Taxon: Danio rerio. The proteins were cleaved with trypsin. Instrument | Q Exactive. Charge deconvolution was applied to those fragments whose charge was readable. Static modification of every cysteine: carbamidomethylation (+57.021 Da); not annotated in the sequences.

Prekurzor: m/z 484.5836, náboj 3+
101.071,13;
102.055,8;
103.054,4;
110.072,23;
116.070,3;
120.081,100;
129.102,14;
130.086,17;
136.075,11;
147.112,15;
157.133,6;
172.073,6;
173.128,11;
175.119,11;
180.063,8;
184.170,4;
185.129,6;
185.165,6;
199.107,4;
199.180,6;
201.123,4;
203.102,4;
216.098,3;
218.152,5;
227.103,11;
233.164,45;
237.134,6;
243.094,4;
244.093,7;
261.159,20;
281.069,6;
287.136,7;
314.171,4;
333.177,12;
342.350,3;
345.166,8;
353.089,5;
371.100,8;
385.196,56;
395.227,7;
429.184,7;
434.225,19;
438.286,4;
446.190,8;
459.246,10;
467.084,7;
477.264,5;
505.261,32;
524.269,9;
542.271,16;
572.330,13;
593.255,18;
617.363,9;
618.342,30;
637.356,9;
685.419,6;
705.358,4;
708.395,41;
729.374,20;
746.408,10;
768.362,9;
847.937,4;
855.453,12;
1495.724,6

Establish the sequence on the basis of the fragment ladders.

Neutral mass 1450.729 Da (precursor m/z 484.5836, 3+).

y-ion ladder, read starting at the C-terminus, from H2O plus a proton (19.018):
y1 147.112: +128.094 = K
y? 333.177: +186.065 = maybe W, or A + D, or E + G; order not shown
y? 434.225: +101.048 = T
y? 505.261: +71.036 = A
y? 618.342: +113.081 = L/I
y? 746.408: +128.066 = Q
The last y ion falls 705.33 short of MH+, which corresponds to residues not identified by this step

b ions, from the N-terminus, starting at a proton (1.007):
b2 203.102: +202.095 = maybe A + M, or T + T; order not shown
b4 446.190: +243.088 = maybe D + Q, or E + N, or G + W; order not shown
b5 593.255: +147.065 = F

Given the precursor mass, the b ion at 593.255 and the y ion at 746.408 break bonds that are 113.08 apart: L/I

From these steps alone: [202.095][243.088]FLQLAT[186.065]K. L stands for leucine or isoleucine, which have the same mass.

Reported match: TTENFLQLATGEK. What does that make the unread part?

202.095: TT, 202.095 by calculation
243.088: EN, 243.086 by calculation
186.065: GE, 186.064 by calculation
The peptide's calculated mass is 1450.730 Da.

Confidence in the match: 99%
Peak annotations: y1 at 147.11, y3 at 333.18, y4 at 434.23, y5 at 505.26, y6 at 618.34, y7 at 746.41, b2 at 203.10, b4 at 446.19, b5 at 593.26, y1-H2O at 129.10, y1-NH3 at 130.09, y7-NH3 at 729.37, imm Q at 101.07, imm E at 102.06, imm F at 120.08